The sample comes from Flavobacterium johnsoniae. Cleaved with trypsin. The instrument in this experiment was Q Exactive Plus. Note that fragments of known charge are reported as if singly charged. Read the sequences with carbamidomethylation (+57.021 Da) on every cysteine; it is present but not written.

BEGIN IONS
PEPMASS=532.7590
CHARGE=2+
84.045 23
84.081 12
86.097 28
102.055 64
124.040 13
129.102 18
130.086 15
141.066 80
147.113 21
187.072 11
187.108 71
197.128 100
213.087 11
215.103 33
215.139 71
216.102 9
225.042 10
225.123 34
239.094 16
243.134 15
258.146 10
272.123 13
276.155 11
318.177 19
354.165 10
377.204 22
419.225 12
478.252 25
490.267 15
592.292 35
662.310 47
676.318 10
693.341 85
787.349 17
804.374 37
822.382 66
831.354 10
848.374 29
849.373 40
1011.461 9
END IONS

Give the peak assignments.
147.113 -> y1 +K | 276.155 -> y2 +E | 377.204 -> y3 +T | 478.252 -> y4 +T | 592.292 -> y5 +N | 693.341 -> y6 +T | 822.382 -> y7 +E | 243.134 -> b2 +EL | 129.102 -> y1-H2O | 130.086 -> y1-NH3 | 258.146 -> y2-H2O | 676.318 -> y6-NH3 | 804.374 -> y7-H2O | 225.123 -> b2-H2O | 354.165 -> b3-H2O | 102.055 -> a1 | 215.139 -> a2 | 84.045 -> imm(E-H2O) | 84.081 -> imm(K-NH3) | 86.097 -> imm(L/I)

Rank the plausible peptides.
ELETNTTEK
Confidence: confident, 99%

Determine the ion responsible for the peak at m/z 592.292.
The ion at m/z 592.292 is y5, corresponding to the last 5 residues (NTTEK), charge 1+.

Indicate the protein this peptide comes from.
Aspartyl protease (Fjoh_4024, A5FCP0), residues 280 to 288.

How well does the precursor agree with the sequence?
Calculated m/z 532.7589 implies an error of +0.1 ppm.